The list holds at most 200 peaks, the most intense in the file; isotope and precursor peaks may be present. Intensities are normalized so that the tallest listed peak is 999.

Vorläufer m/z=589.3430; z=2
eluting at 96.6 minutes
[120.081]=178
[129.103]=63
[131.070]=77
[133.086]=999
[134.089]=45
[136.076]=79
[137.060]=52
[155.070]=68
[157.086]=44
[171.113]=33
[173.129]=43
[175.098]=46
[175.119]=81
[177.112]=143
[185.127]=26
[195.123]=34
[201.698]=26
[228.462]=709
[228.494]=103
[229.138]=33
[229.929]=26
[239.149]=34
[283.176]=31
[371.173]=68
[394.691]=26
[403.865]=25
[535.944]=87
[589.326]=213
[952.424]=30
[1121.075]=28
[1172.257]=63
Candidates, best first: no reliable match
Neutral mass: 1176.671 Da

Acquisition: The analysed material came from Homo sapiens. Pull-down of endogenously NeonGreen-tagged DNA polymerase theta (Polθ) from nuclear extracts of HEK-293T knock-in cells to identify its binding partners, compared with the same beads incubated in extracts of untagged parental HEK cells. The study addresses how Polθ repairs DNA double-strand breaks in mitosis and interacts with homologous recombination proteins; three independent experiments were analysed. Experimental condition: strain: HEK-293T; material: nuclear extract; extract: mNeonGreen-Trap immunoprecipitation. The enzyme used for digestion was trypsin. Acquisition details: instrument Orbitrap Exploris 480, fragmentation HCD.